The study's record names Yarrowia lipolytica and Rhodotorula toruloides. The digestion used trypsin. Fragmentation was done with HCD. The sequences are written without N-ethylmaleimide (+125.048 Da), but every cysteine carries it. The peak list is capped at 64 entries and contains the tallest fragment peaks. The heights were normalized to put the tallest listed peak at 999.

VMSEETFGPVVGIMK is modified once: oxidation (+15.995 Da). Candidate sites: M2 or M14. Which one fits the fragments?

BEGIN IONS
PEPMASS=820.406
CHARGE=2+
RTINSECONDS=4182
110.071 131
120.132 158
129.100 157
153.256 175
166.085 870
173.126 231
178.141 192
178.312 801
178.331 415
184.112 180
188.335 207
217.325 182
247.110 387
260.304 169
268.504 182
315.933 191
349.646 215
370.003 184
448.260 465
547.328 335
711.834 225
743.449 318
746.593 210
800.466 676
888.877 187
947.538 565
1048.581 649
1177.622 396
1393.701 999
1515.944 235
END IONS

Ion evidence (y8 at 800.466, y10 at 1048.581 and y13 at 1393.701) fits M2, not M14. Site assignment: M2 (VM[Oxidation]SEETFGPVVGIMK).

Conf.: 99%
Ions assigned:
129.100 → y1-18
247.110 → b2
448.260 → y4
547.328 → y5
743.449 → y7
800.466 → y8
947.538 → y9
1048.581 → y10
1177.622 → y11
1393.701 → y13